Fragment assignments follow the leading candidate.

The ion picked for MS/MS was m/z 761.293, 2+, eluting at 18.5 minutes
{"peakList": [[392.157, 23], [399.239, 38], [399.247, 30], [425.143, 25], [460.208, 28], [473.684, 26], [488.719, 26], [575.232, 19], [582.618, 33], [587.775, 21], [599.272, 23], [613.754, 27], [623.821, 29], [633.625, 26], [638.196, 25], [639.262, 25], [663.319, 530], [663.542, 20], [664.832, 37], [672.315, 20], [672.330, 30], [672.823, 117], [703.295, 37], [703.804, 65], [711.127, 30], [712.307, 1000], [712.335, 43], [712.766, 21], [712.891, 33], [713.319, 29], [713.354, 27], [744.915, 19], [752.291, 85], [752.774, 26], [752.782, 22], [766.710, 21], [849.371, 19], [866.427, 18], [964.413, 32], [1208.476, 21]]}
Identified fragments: b(3) +KRN 399.247, b(6) +PWS(ph) 849.371, b(7) +D 964.413, b(9) +DE 1208.476, y(3)-H2O 425.143, y(4)-H3PO4 460.208, y(5)-H3PO4 575.232, b(7)-H3PO4 866.427, b(10)-H3PO4 2+ 639.262, precursor-H3PO4 2+ 712.307, precursor-H2O 2+ 752.291, precursor-NH3 2+ 752.782
Putative peptide: KRNPWS(ph)DDES(ph)K - 99%
Modified residues: phosphorylation on S6 and phosphorylation on S10
Explained intensity: 49%
Backbone bonds with an ion: 4 of 10
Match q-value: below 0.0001
Taxon: Homo sapiens

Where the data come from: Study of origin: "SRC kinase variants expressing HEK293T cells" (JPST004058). Organism of origin: Homo sapiens. Protease for the digest: trypsin.